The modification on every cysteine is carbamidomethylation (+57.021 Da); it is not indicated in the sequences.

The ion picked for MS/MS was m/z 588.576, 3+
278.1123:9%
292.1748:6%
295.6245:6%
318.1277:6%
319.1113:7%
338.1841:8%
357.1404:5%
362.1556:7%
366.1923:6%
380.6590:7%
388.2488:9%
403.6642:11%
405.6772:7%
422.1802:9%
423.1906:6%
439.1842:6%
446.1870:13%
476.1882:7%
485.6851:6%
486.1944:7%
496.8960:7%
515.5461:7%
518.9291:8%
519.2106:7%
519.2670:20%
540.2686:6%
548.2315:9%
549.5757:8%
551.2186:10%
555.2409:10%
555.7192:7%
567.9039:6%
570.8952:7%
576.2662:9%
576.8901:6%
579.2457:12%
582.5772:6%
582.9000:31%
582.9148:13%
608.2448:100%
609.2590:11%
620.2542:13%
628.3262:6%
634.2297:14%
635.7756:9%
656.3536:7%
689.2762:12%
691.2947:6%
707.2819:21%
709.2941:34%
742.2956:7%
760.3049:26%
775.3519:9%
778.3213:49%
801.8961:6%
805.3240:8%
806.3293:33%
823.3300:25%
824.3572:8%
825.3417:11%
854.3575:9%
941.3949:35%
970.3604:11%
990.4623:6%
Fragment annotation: y3 +SCR 422.18; y4 +E 551.22; y5 +G 608.24; y6 +T 709.29; y7 +N 823.33; b4 446.19; b6 +SS 620.25; b7 +S 707.28; b8 +A 778.32; b9 +Y 941.39; y2-NH3 318.13; y5-H2O++ 295.62; y7-H2O 805.32; y7-NH3++ 403.66; b7-H2O 689.28; b8-H2O 760.30; b8-H2O++ 380.66; b10-H2O++ 519.21; parent-H2O+++ 582.58; parent-NH3+++ 582.90; int YN 278.11
Rank 1: SDKDSSSAYNTGESCR
Certainty: near certain
Modified residues: only the fixed ones
Share of listed intensity explained: 54%
Cleavages seen: 9 of 15
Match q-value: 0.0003
Neutral mass: 1762.706 Da

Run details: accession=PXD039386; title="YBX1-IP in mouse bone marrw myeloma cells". The specimen is from Mus musculus. Sample conditions: material: bone marrow myeloma cells; treatment: immunoprecipitation with anti-YBX1 antibody; extract: YBX1 immunoprecipitate, in-gel trypsin digest. The protease used was trypsin. Acquisition details: instrument Q Exactive HF, fragmentation CID.